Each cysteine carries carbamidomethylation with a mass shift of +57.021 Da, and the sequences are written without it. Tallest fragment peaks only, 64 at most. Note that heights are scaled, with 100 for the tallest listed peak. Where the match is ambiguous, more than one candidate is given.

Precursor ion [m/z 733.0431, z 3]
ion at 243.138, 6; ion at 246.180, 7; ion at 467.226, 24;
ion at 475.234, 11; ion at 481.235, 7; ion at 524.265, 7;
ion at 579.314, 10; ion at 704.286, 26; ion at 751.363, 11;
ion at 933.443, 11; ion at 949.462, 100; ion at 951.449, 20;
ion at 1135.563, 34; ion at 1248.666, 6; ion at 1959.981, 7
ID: IEHTPQGSTIALPTGDAFDVK - fairly confident, 90%
Chemical formula: C97H153N25O33 | Bond coverage: 8 of 20 | Neutral mass: 2196.107 Da | Stretches of unproven order: I1-E2, H3-T4, P5-T9, I10-A11, P13-T14, G15-D16, A17-D19, V20-K21
What each peak is:
ion at 243.138, 6 "b_2+"; ion at 246.180, 7 "y_2+"; ion at 467.226, 24 "b_9-H2O++";
ion at 475.234, 11 "y_9++"; ion at 481.235, 7 "b_4+"; ion at 524.265, 7 "b_10-NH3++";
ion at 579.314, 10 "y_5+"; ion at 704.286, 26 "none"; ion at 751.363, 11 "y_7+";
ion at 933.443, 11 "b_9-H2O+"; ion at 949.462, 100 "y_9+"; ion at 951.449, 20 "b_9+";
ion at 1135.563, 34 "b_11+"; ion at 1248.666, 6 "b_12+"; ion at 1959.981, 7 "none"

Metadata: Experimental condition: organism: biofilm bacterial community (Sphingomonas, Caulobacter, Acidovorax); material: biofilm scraped from pool wall; setting: storage pool for radioactive materials in a nuclear facility. The digest was prepared with trypsin. Measured on Q Exactive HF.